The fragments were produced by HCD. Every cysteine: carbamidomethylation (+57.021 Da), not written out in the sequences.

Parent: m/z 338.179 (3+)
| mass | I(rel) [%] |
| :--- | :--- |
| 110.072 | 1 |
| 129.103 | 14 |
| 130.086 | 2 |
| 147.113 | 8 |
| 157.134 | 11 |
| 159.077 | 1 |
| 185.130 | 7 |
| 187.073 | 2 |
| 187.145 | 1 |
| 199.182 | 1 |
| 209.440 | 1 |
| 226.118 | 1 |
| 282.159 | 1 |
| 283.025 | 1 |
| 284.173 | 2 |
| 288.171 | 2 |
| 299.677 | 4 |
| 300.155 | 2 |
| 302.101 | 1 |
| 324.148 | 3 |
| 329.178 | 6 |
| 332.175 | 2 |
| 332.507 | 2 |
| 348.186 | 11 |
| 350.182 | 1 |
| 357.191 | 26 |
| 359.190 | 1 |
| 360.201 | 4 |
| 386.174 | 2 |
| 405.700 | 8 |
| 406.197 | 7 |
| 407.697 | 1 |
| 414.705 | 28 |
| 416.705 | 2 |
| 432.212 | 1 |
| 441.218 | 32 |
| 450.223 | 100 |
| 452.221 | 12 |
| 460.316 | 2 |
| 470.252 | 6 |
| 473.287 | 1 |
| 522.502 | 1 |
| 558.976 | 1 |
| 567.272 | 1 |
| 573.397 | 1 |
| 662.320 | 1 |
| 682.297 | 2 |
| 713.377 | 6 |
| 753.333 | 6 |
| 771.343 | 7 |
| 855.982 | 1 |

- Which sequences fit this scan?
  LADDKWHK
ID confidence: high, 99%
Not ruled out: nothing close

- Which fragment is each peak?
  110.072 (H immonium) | 129.103 (y_1-H2O) | 130.086 (y_1-NH3) | 147.113 (y_1) | 157.134 (a_2) | 159.077 (internal AD-CO) | 185.130 (b_2) | 187.073 (internal AD) | 284.173 (y_2) | 299.677 (y_4²⁺) | 300.155 (b_3) | 302.101 (internal ADD) | 324.148 (internal WH) | 332.175 (p-H2O³⁺) | 332.507 (p-NH3³⁺) | 348.186 (y_5-H2O²⁺) | 357.191 (y_5²⁺) | 405.700 (y_6-H2O²⁺) | 406.197 (y_6-NH3²⁺) | 414.705 (y_6²⁺) | 441.218 (y_7-H2O²⁺) | 450.223 (y_7²⁺) | 470.252 (y_3) | 567.272 (internal DKWH) | 713.377 (y_5)

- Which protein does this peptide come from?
  Protein kinase C-binding protein NELL2 (NELL2, Q99435), residues 145 to 152.

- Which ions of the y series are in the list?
  y1, y2, y3, y4, y5, y6 and y7.